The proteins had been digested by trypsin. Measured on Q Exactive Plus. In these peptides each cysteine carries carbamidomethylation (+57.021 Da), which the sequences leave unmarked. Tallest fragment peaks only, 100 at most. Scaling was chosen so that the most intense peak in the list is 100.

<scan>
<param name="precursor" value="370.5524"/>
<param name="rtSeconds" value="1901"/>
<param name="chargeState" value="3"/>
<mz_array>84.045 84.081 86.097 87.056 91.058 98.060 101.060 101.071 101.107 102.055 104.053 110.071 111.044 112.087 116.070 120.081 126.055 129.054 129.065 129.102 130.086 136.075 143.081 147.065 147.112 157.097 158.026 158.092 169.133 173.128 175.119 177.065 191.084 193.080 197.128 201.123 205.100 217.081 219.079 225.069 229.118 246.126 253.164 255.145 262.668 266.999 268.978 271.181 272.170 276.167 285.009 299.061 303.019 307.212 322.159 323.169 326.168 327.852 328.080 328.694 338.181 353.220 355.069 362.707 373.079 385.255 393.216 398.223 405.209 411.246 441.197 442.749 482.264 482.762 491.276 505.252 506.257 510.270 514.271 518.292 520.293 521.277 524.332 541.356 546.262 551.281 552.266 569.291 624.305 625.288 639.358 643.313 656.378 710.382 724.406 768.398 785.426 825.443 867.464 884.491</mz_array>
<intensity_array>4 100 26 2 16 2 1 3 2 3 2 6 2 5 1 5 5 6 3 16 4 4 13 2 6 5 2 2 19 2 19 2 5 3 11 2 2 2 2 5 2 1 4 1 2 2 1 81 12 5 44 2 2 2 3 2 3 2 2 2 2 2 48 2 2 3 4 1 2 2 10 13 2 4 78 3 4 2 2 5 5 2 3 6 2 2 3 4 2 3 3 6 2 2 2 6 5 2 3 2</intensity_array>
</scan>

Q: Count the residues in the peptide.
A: Residues: 9.

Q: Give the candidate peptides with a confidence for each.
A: KPVEDLRPR
Match probability: 99%

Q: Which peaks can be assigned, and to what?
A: immonium E-H2O 84.045; immonium K-NH3 84.081; immonium L/I 86.097; a1 101.107; immonium E 102.055; immonium R-NH3 112.087; y1-NH3 158.092; y1 175.119; y2-NH3 255.145; y4-NH3++ 262.668; y4++ 271.181; y2 272.170; b3-H2O 307.212; int(PVE) 326.168; y8+++ 327.852; y5++ 328.694; y6++ 393.216; y3-NH3 411.246; int(PVED) 441.197; y7++ 442.749; y8-NH3++ 482.762; y8++ 491.276; y4-NH3 524.332; y4 541.356; b5-H2O 551.281; b5-NH3 552.266; b5 569.291; y5-NH3 639.358; y5 656.378; int(PVEDLR) 710.382; y6-NH3 768.398; y6 785.426; y7-NH3 867.464; y7 884.491